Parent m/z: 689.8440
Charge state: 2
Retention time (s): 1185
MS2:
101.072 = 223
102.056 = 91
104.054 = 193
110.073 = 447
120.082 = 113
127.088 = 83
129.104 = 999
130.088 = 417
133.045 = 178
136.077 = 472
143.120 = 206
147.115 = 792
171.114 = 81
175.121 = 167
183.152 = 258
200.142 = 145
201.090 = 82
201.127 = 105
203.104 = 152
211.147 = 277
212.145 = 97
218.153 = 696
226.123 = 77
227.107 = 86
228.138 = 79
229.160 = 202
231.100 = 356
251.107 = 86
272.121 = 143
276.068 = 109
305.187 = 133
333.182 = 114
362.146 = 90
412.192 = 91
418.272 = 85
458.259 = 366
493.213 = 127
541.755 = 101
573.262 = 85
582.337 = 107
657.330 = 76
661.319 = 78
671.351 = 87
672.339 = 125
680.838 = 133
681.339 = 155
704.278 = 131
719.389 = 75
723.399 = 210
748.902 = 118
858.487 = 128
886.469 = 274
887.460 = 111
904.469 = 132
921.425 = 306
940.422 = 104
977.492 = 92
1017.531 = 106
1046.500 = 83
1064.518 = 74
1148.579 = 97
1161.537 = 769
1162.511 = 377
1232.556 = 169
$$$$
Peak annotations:
ion	m/z
y1	147.115
y2	218.153
y3	333.182
y4	493.213
y8	921.425
y11^2	661.319
b2	171.114
b4	458.259
b7	723.399
b8	886.469
b9	1046.500
b10	1161.537
b11	1232.556
y1-18	129.104
y1-17	130.088
y2-18	200.142
y2-17	201.127
a2	143.120
prec-18^2	680.838
prec-17^2	681.339
int(C(+57.02)D)	276.068
int(PPAYC(+57.02)D)	704.278
M immonium	104.054
C(cam) immonium	133.045
Y immonium	136.077
Candidate peptides:
  GLMRPPAYC(+57.02)DAK | 99%
Mods: carbamidomethylation on C9 | Molecular formula: C59H95N17O17S2 | Calculated monoisotopic mass: 1377.6533 Da | Matched intensity: 57% | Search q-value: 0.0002 | Precursor neutral mass: 1377.673 Da | Specificity: one end was not made by the enzyme | Residues the ladder does not order: M3-R4, P5-A7

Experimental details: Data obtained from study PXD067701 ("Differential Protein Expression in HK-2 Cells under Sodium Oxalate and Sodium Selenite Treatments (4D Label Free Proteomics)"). Sample from Homo sapiens. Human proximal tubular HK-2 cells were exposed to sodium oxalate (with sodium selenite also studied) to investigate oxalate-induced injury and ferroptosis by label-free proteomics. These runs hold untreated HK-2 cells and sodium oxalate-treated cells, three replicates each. The sample: strain: HK-2; material: cells; treatment: sodium oxalate. The protein sample was treated with trypsin for digestion. Spectra from Q Exactive, fragmentation method HCD.